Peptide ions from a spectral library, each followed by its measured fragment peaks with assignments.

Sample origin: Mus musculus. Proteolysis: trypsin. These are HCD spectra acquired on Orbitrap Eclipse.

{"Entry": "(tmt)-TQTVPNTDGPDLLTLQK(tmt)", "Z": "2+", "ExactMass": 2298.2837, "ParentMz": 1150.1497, "peaks": {"110.071": 6,"167.081": 4,"173.149": 7,"175.119": 3,"175.156": 4,"176.159": 7,"181.576": 8,"186.153": 7,"188.159": 9,"212.103": [11, "PN internal"],"213.087": [10, "PD internal"],"230.113": [4, "QT internal"],"230.170": [100, "tag ion"],"248.180": 5,"270.108": [12, "DGP internal"],"287.191": 8,"295.140": [3, "PNT-18 internal"],"303.223": [14, "a1"],"313.150": [6, "PNT internal"],"313.207": 6,"313.243": 3,"315.259": 4,"326.171": [5, "PDL internal"],"331.217": [35, "b1"],"343.254": 3,"348.244": 4,"355.197": 3,"376.275": [31, "y1"],"385.135": [5, "DGPD internal"],"415.249": 5,"428.177": [9, "PNTD internal"],"431.281": [12, "a2"],"441.265": [7, "b2-18"],"459.276": [60, "b2"],"468.172": 5,"487.307": [6, "y2-17"],"488.303": 4,"489.359": 3,"504.333": [17, "y2"],"514.317": 3,"516.297": 23,"516.332": 4,"532.328": [39, "a3"],"542.312": [21, "b3-18"],"559.327": 7,"560.323": [72, "b3"],"587.370": 6,"613.386": 5,"614.371": 3,"615.366": 5,"617.417": [12, "y3"],"631.396": [22, "a4"],"641.381": [8, "b4-18"],"659.391": [28, "b4"],"679.267": 4,"680.251": 4,"697.277": 8,"718.465": [14, "y4"],"782.366": 3,"831.547": [6, "y5"],"870.486": [3, "b6"],"944.632": [5, "y6"],"1086.560": [4, "b8"],"1213.730": [4, "y9"]}}
Confidence: 0.99

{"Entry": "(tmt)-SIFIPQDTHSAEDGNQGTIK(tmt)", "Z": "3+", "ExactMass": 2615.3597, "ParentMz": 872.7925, "peaks": {"110.071": [57, "immonium H"],"115.087": 5,"120.081": [5, "immonium F"],"173.149": 6,"176.160": 6,"179.093": 4,"181.573": 6,"186.153": 6,"188.159": 7,"195.087": 3,"198.124": [4, "PQ-28 internal"],"211.119": [4, "TH-28 internal"],"225.098": [7, "HS internal"],"226.118": [16, "PQ internal"],"230.170": [98, "tag ion"],"239.114": [10, "TH internal"],"248.181": 9,"273.212": 5,"289.207": [9, "a1"],"301.207": 10,"313.244": 3,"317.202": [37, "b1"],"326.146": [4, "THS internal"],"341.145": [22, "PQD internal"],"372.281": 7,"376.276": [49, "y1"],"400.276": 9,"402.291": [19, "a2"],"412.276": [5, "b2-18"],"424.183": 5,"429.302": 3,"430.286": [52, "b2"],"442.193": [4, "PQDT internal"],"448.243": 5,"464.287": 5,"489.360": [13, "y2"],"512.813": 5,"549.359": [19, "a3"],"551.257": 4,"577.354": [100, "b3"],"579.252": [3, "PQDTH internal"],"590.407": [6, "y3"],"595.311": 7,"596.858": 3,"597.360": 7,"603.402": 3,"612.353": 4,"647.429": [13, "y4"],"662.443": [15, "a4"],"690.438": [66, "b4"],"701.471": 3,"740.413": 8,"758.461": [4, "y5-17"],"775.487": [4, "y5"],"829.497": 11,"841.497": 4,"946.551": [5, "y7"],"947.553": [6, "y7+i"],"1002.565": 4,"1030.576": [8, "b7"],"1031.579": [10, "b7+i"],"1061.577": [3, "y8"],"1131.623": [5, "b8"],"1132.626": [5, "b8+i"]}}
Confidence: 0.99

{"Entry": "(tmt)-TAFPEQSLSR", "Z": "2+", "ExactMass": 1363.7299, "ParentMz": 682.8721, "peaks": {"110.071": 6,"116.071": 4,"120.081": [6, "immonium F"],"134.993": 6,"158.092": [9, "y1-17"],"173.128": 4,"173.149": 6,"175.119": [22, "y1"],"176.159": 7,"181.574": 6,"186.153": 5,"188.159": 9,"199.107": 7,"227.102": 15,"230.170": [60, "tag ion"],"241.997": 7,"242.981": 6,"244.129": 6,"245.124": [10, "y2-17"],"248.180": 90,"262.151": [6, "y2"],"287.191": 7,"303.223": [13, "a1"],"306.168": 10,"318.222": 4,"331.218": [27, "b1"],"350.194": 100,"355.161": [23, "PEQ internal"],"358.229": 4,"374.260": [10, "a2"],"375.235": [4, "y3"],"376.276": 9,"382.167": 97,"402.255": [38, "b2"],"414.139": 10,"424.182": 7,"439.188": 7,"440.172": 14,"442.193": [8, "PEQS internal"],"462.267": [6, "y4"],"472.168": 11,"473.152": 27,"521.328": [16, "a3"],"527.282": 4,"537.267": 4,"549.323": [63, "b3"],"572.315": [4, "y5-18"],"590.325": [17, "y5"],"673.867": [5, "prec-18(2+)"],"747.421": [7, "a5"],"775.418": [20, "b5"],"799.393": [8, "y7-17"],"816.420": [25, "y7"],"903.475": [8, "b6"],"963.488": [10, "y8"],"972.497": [5, "b7-18"],"990.507": [6, "b7"],"1034.525": [15, "y9"],"1135.572": 12,"1189.591": 6,"1192.598": 4,"1206.609": 18,"1207.609": 28,"1209.619": 16}}
Confidence: 0.99

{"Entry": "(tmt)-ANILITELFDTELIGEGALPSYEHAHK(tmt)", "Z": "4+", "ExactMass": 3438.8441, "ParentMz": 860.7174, "peaks": {"110.071": [19, "immonium H"],"120.081": [39, "immonium F"],"136.076": [11, "immonium Y"],"181.571": 86,"181.578": 54,"185.091": [15, "PS internal"],"187.071": [9, "GE internal"],"197.128": 15,"203.102": [9, "TE-28 internal"],"213.086": [15, "TE-18 internal"],"230.170": [100, "tag ion"],"231.097": [27, "TE internal"],"242.150": [10, "GAL internal"],"243.133": [11, "EL internal"],"244.092": [18, "GEG internal"],"273.212": [10, "a1"],"287.135": 17,"315.130": [16, "GEGA internal"],"317.202": 10,"321.212": 16,"326.170": 10,"328.113": 10,"346.139": 14,"359.213": 10,"376.186": [9, "LFD internal"],"376.275": [93, "y1"],"382.209": 9,"400.219": 13,"415.249": [21, "b2"],"419.273": 40,"428.278": 11,"473.328": 13,"477.197": [13, "PSYE internal"],"483.794": 28,"493.301": 11,"500.339": [11, "a3"],"513.334": [64, "y2"],"528.333": [52, "b3"],"547.385": 16,"549.844": 14,"570.382": 9,"584.371": [32, "y3"],"599.313": [50, "y8(2+)"],"641.418": [78, "b4"],"647.427": 9,"648.430": 23,"649.434": 38,"720.386": 12,"721.429": [26, "y4"],"754.501": [65, "b5"],"813.417": 12,"822.351": 10,"833.464": 11,"837.540": [17, "b6-18"],"843.576": 9,"850.471": [11, "y5"],"855.548": [19, "b6"],"857.532": 9,"966.581": [14, "b7-18"],"984.591": [56, "b7"],"1097.676": [39, "b8"],"1100.570": [10, "y7"],"1197.619": [43, "y8"],"1906.048": 10}}
Confidence: 0.99

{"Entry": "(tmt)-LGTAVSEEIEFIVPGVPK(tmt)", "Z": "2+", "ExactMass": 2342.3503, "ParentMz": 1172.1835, "peaks": {"110.071": 9,"120.081": [9, "immonium F"],"155.081": [8, "PG internal"],"173.149": 4,"176.159": 5,"181.573": 18,"183.149": 3,"186.153": 3,"188.159": 6,"197.128": [3, "VP internal"],"199.108": 3,"217.081": [4, "SE internal"],"227.102": 4,"230.170": [90, "tag ion"],"238.118": 3,"243.134": [5, "EI internal"],"248.180": 4,"254.150": [6, "VPG internal"],"259.092": [3, "EE internal"],"277.118": [3, "EF internal"],"315.259": [10, "a1"],"316.200": 3,"339.234": 3,"343.254": [16, "b1"],"346.124": [6, "SEE internal"],"358.228": 4,"367.229": 9,"374.171": 3,"376.275": [29, "y1"],"390.202": [5, "IEF internal"],"400.275": [10, "b2"],"457.296": 3,"462.268": 3,"473.328": [100, "y2"],"483.313": [3, "b3-18"],"501.323": [21, "b3"],"505.296": 4,"544.365": [9, "a4"],"572.360": [32, "b4"],"572.396": [3, "y3"],"576.334": 9,"643.433": [5, "a5"],"647.428": 4,"666.377": 4,"671.428": [25, "b5"],"726.470": [18, "y5"],"740.449": [4, "b6-18"],"758.462": [10, "b6"],"786.470": 7,"802.465": 3,"859.507": [3, "a7"],"869.491": [3, "b7-18"],"887.502": [17, "b7"],"988.549": [7, "a8"],"998.536": [4, "b8-18"],"1016.544": [30, "b8"],"1129.628": [8, "b9"],"1130.631": [9, "b9+i"],"1258.671": [19, "b10"],"1259.674": [23, "b10+i"],"1378.747": 3,"1405.738": [8, "b11"],"1406.740": [12, "b11+i"],"1519.823": 3}}
Confidence: 0.99